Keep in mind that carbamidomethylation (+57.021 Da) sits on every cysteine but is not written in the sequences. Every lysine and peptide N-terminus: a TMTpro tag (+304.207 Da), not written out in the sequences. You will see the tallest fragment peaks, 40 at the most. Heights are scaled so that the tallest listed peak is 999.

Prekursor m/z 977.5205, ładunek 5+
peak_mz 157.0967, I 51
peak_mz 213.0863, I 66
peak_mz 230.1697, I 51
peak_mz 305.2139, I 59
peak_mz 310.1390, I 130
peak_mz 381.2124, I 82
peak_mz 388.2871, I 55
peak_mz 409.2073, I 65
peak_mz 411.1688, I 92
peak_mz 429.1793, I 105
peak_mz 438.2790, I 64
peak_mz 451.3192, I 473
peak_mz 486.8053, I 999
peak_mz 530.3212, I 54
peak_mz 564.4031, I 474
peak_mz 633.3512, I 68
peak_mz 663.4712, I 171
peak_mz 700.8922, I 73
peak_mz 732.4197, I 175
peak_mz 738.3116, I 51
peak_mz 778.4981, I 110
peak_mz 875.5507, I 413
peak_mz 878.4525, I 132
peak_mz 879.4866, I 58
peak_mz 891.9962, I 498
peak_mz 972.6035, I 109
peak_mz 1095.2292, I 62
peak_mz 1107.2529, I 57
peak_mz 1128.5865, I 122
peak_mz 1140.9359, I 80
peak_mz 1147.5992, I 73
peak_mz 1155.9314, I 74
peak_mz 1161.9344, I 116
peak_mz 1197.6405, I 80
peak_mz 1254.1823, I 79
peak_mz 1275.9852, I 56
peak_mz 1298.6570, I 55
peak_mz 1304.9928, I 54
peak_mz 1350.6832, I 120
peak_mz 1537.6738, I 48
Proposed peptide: QEAVFENLDKPGETQVISYEM(+15.99)LHVTPPM(+15.99)SPPDVLK, probable, 90%
Share of listed intensity explained: 80%
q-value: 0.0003
Protein: Sulfide:quinone oxidoreductase, mitochondrial (SQOR, Q9Y6N5)
Species: Homo sapiens
Measured neutral mass: 4882.566 Da
Annotation:
486.8053	y6++
891.9962	b10++
564.4031	y2
451.3192	y1
875.5507	y5
732.4197	b4
663.4712	y3
310.1390	PPD internal
1350.6832	b9
1161.9344	b25+++
778.4981	y4
972.6035	y6
429.1793	PPM(+15.99)S internal
1197.6405	b16++
1254.1823	b17++
700.8922	y10++
633.3512	b3
213.0863	PD internal
409.2073	PPDV internal
438.2790	y5++
1095.2292	b23+++
305.2139	tag ion
879.4866	b5
530.3212	y7++

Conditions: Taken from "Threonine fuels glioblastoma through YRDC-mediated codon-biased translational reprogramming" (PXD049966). The sample was prepared from Homo sapiens. Cell pellets lysed in NP-40 buffer with protease and phosphatase inhibitors; 50 µg protein trypsin-digested, TMTpro labelled, fractionated, and analysed on an Orbitrap Fusion Lumos with MS2 acquisition. Sample conditions: strain: GSC456; material: glioblastoma stem cells; health: glioblastoma; fraction: 04. Protease used: trypsin. MS instrument: Orbitrap Fusion Lumos | fragmentation: HCD.